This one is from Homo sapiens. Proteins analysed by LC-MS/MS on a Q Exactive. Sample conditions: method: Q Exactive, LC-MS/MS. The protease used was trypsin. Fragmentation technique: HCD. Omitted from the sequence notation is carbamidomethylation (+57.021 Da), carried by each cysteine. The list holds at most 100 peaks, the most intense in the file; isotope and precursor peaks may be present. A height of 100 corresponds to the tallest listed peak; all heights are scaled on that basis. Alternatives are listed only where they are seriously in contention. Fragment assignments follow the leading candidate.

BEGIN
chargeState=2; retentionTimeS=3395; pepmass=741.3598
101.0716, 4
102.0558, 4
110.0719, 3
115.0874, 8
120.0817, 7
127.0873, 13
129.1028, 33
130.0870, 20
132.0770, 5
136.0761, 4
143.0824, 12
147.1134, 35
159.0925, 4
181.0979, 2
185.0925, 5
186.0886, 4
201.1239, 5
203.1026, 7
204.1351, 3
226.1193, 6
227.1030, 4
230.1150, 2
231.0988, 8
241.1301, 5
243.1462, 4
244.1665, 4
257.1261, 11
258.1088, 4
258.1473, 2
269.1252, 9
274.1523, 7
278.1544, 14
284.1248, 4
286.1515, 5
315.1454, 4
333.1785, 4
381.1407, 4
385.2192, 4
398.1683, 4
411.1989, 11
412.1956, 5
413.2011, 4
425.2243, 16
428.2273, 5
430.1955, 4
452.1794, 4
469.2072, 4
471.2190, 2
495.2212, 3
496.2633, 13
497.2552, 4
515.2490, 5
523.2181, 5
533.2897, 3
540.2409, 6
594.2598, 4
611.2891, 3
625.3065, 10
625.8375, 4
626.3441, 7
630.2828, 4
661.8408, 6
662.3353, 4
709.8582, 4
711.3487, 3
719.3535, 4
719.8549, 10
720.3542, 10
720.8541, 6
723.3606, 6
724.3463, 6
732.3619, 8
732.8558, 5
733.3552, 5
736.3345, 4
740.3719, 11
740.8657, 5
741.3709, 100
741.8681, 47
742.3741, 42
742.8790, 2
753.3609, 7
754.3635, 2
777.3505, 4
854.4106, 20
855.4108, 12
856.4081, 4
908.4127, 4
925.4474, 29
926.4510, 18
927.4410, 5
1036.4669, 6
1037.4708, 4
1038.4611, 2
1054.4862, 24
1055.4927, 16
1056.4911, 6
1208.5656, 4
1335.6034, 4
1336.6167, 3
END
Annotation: 147.1134 is y1 +K; 278.1544 is y2 +M; 425.2243 is y3 +F; 496.2633 is y4 +A; 625.3065 is y5 +E; 753.3609 is y6 +Q; 854.4106 is y7 +T; 925.4474 is y8 +A; 1054.4862 is y9 +E; 186.0886 is b2 +[+43.0058]-AA; 428.2273 is b4 +NK; 1335.6034 is b12; 129.1028 is y1-18; 130.0870 is y1-17; 736.3345 is y6-17; 908.4127 is y8-17; 411.1989 is b4-17; 540.2409 is b5-17; 711.3487 is b7-18; 732.3619 is precursor-18^2; 230.1150 is internal-TQ; 243.1462 is internal-NK; 258.1088 is internal-QE; 258.1473 is internal-KE; 430.1955 is internal-EATQ; 101.0716 is Q immonium; 102.0558 is E immonium; 120.0817 is F immonium; 754.3635 is y6 M+1; 855.4108 is y7 M+1; 856.4081 is y7 M+2; 926.4510 is y8 M+1; 1055.4927 is y9 M+1; 1056.4911 is y9 M+2; 1336.6167 is b12 M+1
Hits:
  [+43.0058]-AANKEATQEAFMK [0.85]
  AANK[+43.0058]EATQEAFMK [0.15]
Formula: C62H100N18O22S | Protein match: Fructose-bisphosphate aldolase B (ALDOB, P05062) | Protein positions: 318-330 | Observed mass: 1480.705 Da